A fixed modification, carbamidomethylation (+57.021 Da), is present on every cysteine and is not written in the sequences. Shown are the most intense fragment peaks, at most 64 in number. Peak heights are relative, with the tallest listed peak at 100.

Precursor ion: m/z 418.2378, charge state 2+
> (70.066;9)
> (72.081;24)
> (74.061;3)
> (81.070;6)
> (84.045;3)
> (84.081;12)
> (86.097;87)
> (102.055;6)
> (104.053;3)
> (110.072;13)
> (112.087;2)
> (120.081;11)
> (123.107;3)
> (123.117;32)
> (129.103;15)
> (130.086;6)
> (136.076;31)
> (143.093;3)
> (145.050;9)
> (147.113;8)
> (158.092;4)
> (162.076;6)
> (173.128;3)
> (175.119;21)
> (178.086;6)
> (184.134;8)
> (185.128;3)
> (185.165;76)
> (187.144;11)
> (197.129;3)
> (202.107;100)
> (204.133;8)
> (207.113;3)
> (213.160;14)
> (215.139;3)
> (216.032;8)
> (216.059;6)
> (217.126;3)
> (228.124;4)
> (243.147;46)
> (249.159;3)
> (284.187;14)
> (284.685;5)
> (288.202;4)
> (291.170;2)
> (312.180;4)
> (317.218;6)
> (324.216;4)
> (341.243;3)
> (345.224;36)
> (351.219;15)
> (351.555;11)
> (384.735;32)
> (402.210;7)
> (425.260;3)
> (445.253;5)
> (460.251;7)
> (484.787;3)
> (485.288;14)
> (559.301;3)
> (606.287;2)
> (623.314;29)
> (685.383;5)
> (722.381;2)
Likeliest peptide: LVYDGIR
ID confidence: 0.99
Modifications: none
Theoretical neutral mass: 834.4600 Da
Share of listed intensity explained: 40%
Protein: Catenin alpha-1 (Ctnna1, P26231)
Taxon: Mus musculus
Peak identities: {"72.08": "Imm-V", "86.10": "Imm-L/I", "112.09": "Imm-R-NH3", "136.08": "Imm-Y", "158.09": "y1-NH3", "175.12": "y1", "185.17": "a2", "213.16": "b2", "288.20": "y2", "345.22": "y3", "460.25": "y4", "606.29": "y5-NH3", "623.31": "y5", "722.38": "y6"}

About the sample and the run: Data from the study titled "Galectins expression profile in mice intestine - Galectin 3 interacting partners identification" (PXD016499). Sample from Mus musculus. Sample conditions: strain: C57BL/6; material: jejunum enterocytes. Proteolysis: trypsin. Fragmentation = HCD.